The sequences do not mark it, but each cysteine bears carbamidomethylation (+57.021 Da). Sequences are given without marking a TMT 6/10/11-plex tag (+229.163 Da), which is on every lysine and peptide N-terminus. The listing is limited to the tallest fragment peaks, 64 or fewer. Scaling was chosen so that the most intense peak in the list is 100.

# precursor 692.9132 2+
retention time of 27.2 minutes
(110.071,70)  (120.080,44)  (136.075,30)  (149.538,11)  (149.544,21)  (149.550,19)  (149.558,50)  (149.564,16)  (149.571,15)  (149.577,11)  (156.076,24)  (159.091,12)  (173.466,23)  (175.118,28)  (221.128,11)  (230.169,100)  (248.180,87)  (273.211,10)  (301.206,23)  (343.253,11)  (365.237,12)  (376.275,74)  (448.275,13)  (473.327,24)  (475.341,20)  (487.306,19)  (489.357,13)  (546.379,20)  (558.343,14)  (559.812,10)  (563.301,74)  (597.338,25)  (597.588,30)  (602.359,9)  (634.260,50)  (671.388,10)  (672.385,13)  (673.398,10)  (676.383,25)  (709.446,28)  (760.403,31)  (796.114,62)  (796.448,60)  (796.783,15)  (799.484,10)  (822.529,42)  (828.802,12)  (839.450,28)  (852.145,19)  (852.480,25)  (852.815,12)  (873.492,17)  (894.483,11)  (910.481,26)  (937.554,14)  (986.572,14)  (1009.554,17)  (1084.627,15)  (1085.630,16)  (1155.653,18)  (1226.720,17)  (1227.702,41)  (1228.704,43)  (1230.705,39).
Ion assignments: 376.275 y1+ +K | 475.341 y2+ +V | 546.379 y3+ +A | 709.446 y4+ +Y | 822.529 y5+ +I | 937.554 y6+ +D | 1084.627 y7+ +F | 301.206 b1+ +A | 448.275 b2+ +F | 563.301 b3+ +D | 676.383 b4+ +I | 839.450 b5+ +Y | 910.481 b6+ +A | 1009.554 b7+ +V | 273.211 a1+ | 120.080 Imm-F | 136.075 Imm-Y | 230.169 cleaved tag | 1085.630 y7+ 13C
Leading candidate: AFDIYAVK 0.99
Molecular formula: C61[13C]8H107N11[15N]2O16
Mass error: -3.6 ppm
Bond coverage: 7 of 7
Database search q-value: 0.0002
From protein: CAP-Gly domain-containing protein (CTHT_0073180, G0SHS3)
Protein's organism: Chaetomium thermophilum
Measured neutral mass: 1383.812 Da

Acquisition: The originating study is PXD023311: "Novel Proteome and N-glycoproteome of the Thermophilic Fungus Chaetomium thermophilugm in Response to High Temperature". The sample is from Thermochaetoides thermophila. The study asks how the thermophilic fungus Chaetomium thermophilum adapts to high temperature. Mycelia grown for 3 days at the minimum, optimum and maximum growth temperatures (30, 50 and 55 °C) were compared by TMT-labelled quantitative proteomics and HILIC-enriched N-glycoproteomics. The sample: strain: CGMCC 3.17990; material: mycelium; medium: CCM medium; time: 3 days growth; temperature: 30, 50 and 55 °C mixed in one TMT set; fraction: 14. Proteins were digested with trypsin. Mass spectrometer Q Exactive Plus, fragmentation HCD.